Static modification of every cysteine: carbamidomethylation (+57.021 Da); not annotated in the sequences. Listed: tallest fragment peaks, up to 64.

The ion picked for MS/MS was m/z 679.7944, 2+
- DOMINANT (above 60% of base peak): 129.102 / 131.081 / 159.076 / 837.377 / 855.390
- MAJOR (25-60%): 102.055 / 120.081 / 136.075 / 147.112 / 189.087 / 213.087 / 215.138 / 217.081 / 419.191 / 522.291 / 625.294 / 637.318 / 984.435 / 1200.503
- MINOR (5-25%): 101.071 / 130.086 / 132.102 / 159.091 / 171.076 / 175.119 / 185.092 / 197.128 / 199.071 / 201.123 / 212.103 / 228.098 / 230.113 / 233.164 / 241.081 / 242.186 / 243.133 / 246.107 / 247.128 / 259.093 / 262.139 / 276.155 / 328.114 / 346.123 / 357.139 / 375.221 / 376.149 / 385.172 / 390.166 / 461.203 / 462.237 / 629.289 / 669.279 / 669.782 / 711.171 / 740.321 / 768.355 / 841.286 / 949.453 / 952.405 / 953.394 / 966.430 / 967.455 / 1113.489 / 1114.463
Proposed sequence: SASEESMDFLDK
Reliability: 0.99
Chemical formula: C56H87N13O24S
Calculated monoisotopic mass: 1357.5708 Da
Taxon: Homo sapiens
Precursor neutral mass: 1357.574 Da
Order taken from the database: S1-A2
Peak labels: Imm-E at 102.055 | Imm-F at 120.081 | y1-H2O at 129.102 | y1-NH3 at 130.086 | a2 at 131.081 | y1 at 147.112 | b2 at 159.076 | int SE-CO at 189.087 | int SE-H2O at 199.071 | int SE at 217.081 | b3-H2O at 228.098 | int EE-H2O at 241.081 | b3 at 246.107 | int EE at 259.093 | y2 at 262.139 | int SEE-H2O at 328.114 | int SEE at 346.123 | b4-H2O at 357.139 | y3 at 375.221 | y7-H2O 2+ at 419.191 | y4 at 522.291 | y5 at 637.318 | y6 at 768.355 | y7-H2O at 837.377 | y7 at 855.390 | y8-H2O at 966.430 | y8 at 984.435 | y10 at 1200.503

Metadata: Sample: Homo sapiens. Sample details: strain: K562; treatment: none (nuclear proteome); extract: nuclear extract, FASP digest; method: label-free, SAX fractionation; fraction: SAX pH 3. Precursor fragmentation: HCD.